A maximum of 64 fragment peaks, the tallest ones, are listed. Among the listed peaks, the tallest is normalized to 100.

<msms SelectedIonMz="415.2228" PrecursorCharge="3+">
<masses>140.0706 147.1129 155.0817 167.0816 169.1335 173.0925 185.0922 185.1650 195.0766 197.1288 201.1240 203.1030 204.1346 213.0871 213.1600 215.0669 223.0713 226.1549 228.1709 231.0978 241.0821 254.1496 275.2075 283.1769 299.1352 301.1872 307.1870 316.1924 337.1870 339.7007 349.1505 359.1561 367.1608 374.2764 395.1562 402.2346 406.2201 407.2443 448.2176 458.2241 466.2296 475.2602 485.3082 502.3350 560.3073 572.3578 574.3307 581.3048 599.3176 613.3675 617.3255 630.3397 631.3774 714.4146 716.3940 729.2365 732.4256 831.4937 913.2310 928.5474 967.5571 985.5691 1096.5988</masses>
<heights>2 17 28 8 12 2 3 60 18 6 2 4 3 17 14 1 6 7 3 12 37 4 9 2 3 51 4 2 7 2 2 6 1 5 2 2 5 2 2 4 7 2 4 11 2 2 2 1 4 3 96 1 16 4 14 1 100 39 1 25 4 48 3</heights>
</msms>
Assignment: EEGPVTEQVKK - very strong, 99%
PTMs: none
Molecular formula: C53H90N14O20
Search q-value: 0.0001
Protein: Ataxin-2-like protein (Atxn2l, Q7TQH0)
Observed mass: 1242.647 Da
Stretches of unproven order: none
Fragment assignments:
- y1+, 147.1129
- int. GP, 155.0817
- int. PV-CO, 169.1335
- int. PV, 197.1288
- int. VT, 201.1240
- int. VK, 228.1709
- a2+, 231.0978
- b2-H2O+, 241.0821
- int. GPV, 254.1496
- y2+, 275.2075
- y5-H2O++, 307.1870
- y5++, 316.1924
- int. TEQ, 359.1561
- y3+, 374.2764
- b4-H2O+, 395.1562
- y7-H2O++, 407.2443
- int. VTEQ, 458.2241
- y4-NH3+, 485.3082
- y4+, 502.3350
- y5-H2O+, 613.3675
- y5+, 631.3774
- y6-H2O+, 714.4146
- y6+, 732.4256
- y7+, 831.4937
- y8+, 928.5474
- y9-H2O+, 967.5571
- y9+, 985.5691
- y10-H2O+, 1096.5988

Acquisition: Taxonomy: Mus musculus. Sample conditions: material: RNA pull-down eluate from differentiated neuronal cell lysate; extract: desthiobiotinylated RNA affinity purification. Proteolysis was carried out with trypsin. Measurements were performed with Q Exactive HF as the instrument. The peak lists were processed by MaxQuant, which moves fragments of known charge to their 1+ m/z.